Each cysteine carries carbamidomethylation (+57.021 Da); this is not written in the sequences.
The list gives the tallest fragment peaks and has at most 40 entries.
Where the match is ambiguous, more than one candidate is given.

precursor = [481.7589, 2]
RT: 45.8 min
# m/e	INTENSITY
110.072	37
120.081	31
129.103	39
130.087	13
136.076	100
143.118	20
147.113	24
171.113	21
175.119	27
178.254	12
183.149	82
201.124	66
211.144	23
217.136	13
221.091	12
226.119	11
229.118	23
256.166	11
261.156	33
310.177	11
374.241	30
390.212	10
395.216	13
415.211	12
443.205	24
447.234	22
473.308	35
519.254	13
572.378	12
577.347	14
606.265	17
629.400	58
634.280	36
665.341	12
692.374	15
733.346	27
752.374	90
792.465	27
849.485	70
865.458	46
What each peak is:
147.113 y_1
310.177 y_2
447.234 y_3
665.341 y_5
752.374 y_6
865.458 y_7
211.144 b_2
129.103 y_1-H2O
130.087 y_1-NH3
183.149 a_2
201.124 int LS
443.205 int SAFH
110.072 imm. H
120.081 imm. F
136.076 imm. Y
Peptide matches:
* PLSAFHYK (very strong, 99%)
Molecular formula: C47H67N11O11
Theoretical neutral mass: 961.5022 Da
Backbone bonds with an ion: 6 of 7
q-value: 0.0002
Peptide ends: one end was not made by the enzyme
Residues the ladder does not order: A4-F5

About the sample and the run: Sample origin: Moorella thermoacetica ATCC 39073. Sample details: strain: ATCC 39073. Proteolytic enzyme: trypsin. Peptides were fragmented with HCD and the spectra were recorded on Orbitrap Fusion Lumos.